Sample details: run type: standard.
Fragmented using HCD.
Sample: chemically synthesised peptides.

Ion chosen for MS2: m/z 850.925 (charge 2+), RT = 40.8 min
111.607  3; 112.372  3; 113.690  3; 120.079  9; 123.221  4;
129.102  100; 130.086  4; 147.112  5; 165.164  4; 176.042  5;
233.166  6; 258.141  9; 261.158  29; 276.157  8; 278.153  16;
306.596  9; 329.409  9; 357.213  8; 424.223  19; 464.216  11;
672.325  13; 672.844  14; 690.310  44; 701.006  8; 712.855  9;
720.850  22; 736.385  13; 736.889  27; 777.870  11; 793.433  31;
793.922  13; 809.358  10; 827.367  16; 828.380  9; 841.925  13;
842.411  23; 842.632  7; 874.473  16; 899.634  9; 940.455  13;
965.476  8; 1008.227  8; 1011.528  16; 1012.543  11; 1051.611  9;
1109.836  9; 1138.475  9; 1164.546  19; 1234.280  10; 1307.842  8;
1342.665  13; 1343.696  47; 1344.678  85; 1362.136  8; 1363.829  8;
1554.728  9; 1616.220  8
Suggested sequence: LFYLSHLHPEGEMK
Confidence in the match: confident, 99%
Molecular formula: C79H117N19O21S
Calculated mass: 1699.8392 Da
Cleavages seen: 9 of 13
Measured neutral mass: 1699.835 Da
Order not shown by the fragments: L1-F2, S5-H6, P9-E10, G11-E12
Labelled peaks:
111.607  3 [none]; 112.372  3 [none]; 113.690  3 [none]; 120.079  9 [Imm-F]; 123.221  4 [none];
129.102  100 [y1-H2O+]; 130.086  4 [y1-NH3+]; 147.112  5 [y1+]; 165.164  4 [none]; 176.042  5 [none];
233.166  6 [a2+]; 258.141  9 [none]; 261.158  29 [b2+]; 276.157  8 [none]; 278.153  16 [y2+];
306.596  9 [none]; 329.409  9 [none]; 357.213  8 [none]; 424.223  19 [b3+]; 464.216  11 [y4+];
672.325  13 [none]; 672.844  14 [none]; 690.310  44 [y6+]; 701.006  8 [none]; 712.855  9 [none];
720.850  22 [y12++]; 736.385  13 [none]; 736.889  27 [none]; 777.870  11 [b13++]; 793.433  31 [none];
793.922  13 [none]; 809.358  10 [y7-H2O+]; 827.367  16 [y7+]; 828.380  9 [none]; 841.925  13 [prec-H2O++];
842.411  23 [prec-NH3++]; 842.632  7 [none]; 874.473  16 [b7+]; 899.634  9 [none]; 940.455  13 [y8+];
965.476  8 [none]; 1008.227  8 [none]; 1011.528  16 [b8+]; 1012.543  11 [none]; 1051.611  9 [none];
1109.836  9 [none]; 1138.475  9 [none]; 1164.546  19 [y10+]; 1234.280  10 [none]; 1307.842  8 [none];
1342.665  13 [none]; 1343.696  47 [none]; 1344.678  85 [none]; 1362.136  8 [none]; 1363.829  8 [none];
1554.728  9 [b13+]; 1616.220  8 [none]